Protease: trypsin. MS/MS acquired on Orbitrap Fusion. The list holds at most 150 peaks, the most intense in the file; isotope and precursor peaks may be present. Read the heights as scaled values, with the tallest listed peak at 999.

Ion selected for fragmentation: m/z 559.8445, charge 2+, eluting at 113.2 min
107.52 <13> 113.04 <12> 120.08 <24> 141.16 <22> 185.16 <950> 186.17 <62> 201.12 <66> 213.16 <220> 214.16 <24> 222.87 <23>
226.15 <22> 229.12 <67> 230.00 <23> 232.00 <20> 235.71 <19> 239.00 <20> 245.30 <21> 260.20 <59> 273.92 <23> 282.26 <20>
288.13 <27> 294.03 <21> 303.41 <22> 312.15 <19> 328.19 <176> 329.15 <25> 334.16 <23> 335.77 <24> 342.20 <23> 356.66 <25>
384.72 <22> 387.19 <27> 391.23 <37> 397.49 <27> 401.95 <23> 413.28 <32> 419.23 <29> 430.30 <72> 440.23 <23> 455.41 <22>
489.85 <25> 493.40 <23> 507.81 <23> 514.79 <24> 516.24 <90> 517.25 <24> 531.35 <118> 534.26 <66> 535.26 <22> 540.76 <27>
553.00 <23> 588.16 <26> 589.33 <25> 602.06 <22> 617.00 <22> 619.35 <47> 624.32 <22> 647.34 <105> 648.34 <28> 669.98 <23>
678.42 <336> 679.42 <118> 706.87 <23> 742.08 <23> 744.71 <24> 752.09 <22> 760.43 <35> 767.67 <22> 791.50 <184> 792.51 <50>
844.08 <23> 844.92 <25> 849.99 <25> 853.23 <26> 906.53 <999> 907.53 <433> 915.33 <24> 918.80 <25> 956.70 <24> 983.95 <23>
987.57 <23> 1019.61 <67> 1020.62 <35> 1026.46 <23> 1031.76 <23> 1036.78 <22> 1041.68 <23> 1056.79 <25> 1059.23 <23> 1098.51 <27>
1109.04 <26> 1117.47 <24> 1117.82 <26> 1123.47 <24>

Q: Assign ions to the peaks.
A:
- Imm-F, 120.08
- a2, 185.16
- a2 13C, 186.17
- ID-CO internal, 201.12
- b2, 213.16
- b2 13C, 214.16
- ID internal, 229.12
- y2, 260.20
- b3, 328.19
- IDI internal, 342.20
- y4-NH3, 413.28
- IFTG internal, 419.23
- y4, 430.30
- y5, 531.35
- y6, 678.42
- y6 13C, 679.42
- y7, 791.50
- y7 13C, 792.51
- y8, 906.53
- y8 13C, 907.53
- y9, 1019.61
- y9 13C, 1020.62

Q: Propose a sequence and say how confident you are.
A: VIDIFTGLIK
Match probability: 99%

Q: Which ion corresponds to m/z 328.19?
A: m/z 328.19 is assigned as b3, that is, the first 3 residues (VID), charge 1+.